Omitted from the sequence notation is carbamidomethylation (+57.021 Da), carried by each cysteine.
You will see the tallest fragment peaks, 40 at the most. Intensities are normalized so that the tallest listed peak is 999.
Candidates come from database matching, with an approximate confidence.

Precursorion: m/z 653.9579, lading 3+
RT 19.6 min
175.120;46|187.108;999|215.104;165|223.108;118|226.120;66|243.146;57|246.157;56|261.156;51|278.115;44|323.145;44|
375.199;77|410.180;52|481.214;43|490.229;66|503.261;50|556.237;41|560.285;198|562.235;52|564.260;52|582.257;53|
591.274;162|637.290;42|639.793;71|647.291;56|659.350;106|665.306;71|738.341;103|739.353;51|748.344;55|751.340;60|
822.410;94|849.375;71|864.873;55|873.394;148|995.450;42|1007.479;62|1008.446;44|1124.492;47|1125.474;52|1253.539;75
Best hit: DVSYNKEEEQFTDNNK
Reliability: almost certain, 99%
PTMs: none | Chemical formula: C82H122N22O34 | Calculated mass: 1958.8494 Da | Error: +1.3 ppm | Backbone bonds with an ion: 10 of 15 | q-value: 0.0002 | Stretches of unproven order: D1-V2, S3-Y4, N5-K6, E9-Q10, N15-K16
Marked peaks: 187.108 a2; 215.104 b2; 243.146 y2-H2O; 261.156 y2; 278.115 YN internal; 375.199 y3; 410.180 b7-NH3++; 490.229 y4; 591.274 y5; 738.341 y6; 748.344 y12++; 849.375 y7-NH3; 864.873 y14-NH3++; 873.394 y14++; 995.450 y8; 1124.492 y9; 1253.539 y10

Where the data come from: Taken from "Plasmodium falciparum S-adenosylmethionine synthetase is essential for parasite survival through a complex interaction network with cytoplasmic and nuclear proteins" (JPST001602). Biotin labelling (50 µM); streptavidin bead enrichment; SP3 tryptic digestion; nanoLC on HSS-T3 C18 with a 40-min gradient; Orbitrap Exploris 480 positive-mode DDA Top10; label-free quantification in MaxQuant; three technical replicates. The sample: organism: Plasmodium falciparum; strain: NF54; extract: streptavidin pull-down of biotinylated proteins; method: nanoLC-MS/MS Orbitrap Exploris 480 DDA positive mode. Protease used: trypsin. The experiment used HCD for fragmentation.